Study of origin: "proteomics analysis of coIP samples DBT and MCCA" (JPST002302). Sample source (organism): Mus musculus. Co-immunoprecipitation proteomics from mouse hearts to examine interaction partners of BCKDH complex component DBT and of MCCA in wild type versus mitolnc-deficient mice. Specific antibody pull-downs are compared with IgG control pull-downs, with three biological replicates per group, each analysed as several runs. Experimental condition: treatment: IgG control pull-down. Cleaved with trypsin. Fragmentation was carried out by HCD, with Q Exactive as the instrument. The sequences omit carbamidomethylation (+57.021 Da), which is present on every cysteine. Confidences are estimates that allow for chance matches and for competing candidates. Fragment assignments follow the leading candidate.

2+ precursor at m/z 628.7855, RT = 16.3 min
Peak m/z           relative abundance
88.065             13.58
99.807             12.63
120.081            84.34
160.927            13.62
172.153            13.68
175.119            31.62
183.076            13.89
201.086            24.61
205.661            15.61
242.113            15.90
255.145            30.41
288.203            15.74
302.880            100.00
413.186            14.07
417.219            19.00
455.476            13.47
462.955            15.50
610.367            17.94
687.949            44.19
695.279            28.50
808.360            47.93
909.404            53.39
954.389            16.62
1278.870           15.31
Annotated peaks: 120.081: imm F | 909.404: y7 | 808.360: y6 | 175.119: y1 | 695.279: y5 | 201.086: b2 | 417.219: y3 | 183.076: b2-H2O
Candidate: EAFTIM(diox)DQNR (highly likely)
Mods: dioxidation on M6
Mass error: +4.9 ppm
Matched intensity: 45%
Bonds covered: 6 of 9
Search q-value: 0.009
Measured neutral mass: 1255.556 Da